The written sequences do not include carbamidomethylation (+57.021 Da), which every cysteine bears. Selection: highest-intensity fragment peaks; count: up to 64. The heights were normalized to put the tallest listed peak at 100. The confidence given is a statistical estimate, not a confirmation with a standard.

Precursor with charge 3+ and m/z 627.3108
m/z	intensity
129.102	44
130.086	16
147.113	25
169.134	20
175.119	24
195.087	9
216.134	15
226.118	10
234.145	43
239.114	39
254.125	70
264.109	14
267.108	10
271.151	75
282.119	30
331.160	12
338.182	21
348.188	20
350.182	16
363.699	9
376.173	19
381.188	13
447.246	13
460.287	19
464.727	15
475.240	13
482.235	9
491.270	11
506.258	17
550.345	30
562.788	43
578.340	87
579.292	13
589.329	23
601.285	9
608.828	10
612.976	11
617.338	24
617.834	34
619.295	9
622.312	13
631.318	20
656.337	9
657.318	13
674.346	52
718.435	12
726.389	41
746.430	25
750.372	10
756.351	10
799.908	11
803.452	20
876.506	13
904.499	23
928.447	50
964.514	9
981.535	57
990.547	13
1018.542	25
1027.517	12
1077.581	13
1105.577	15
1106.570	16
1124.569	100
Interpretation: [Carbamyl]-THVTHHPVSDHEATLR (0.99)
Precursor mass error: +1.1 ppm
Cleavages seen: 12 of 15
Precursor neutral mass: 1878.911 Da
Ion assignments: {"y1": 175.12, "y4": 460.29, "y5": 589.33, "y6": 726.39, "y6++": 363.70, "y8": 928.45, "y8++": 464.73, "y9": 1027.52, "y10": 1124.57, "y10++": 562.79, "y11++": 631.32, "y13++": 750.37, "y14++": 799.91, "y15+++": 579.29, "b2": 282.12, "b3": 381.19, "b4": 482.24, "b5": 619.30, "b6": 756.35, "y11-H2O++": 622.31, "b2-H2O": 264.11, "b5-H2O": 601.29, "a2": 254.13, "int. HVT": 338.18, "int. THH": 376.17, "int. HVTH": 475.24}

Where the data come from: Organism(s): Homo sapiens. Recorded for this sample: clinical group: histologically normal; time: adult; material: natural killer cells; extract: basic reversed-phase peptide fractionation; method: basic reversed-phase fractionation, LTQ Orbitrap Elite; fraction: 17. Fragmentation was done with HCD.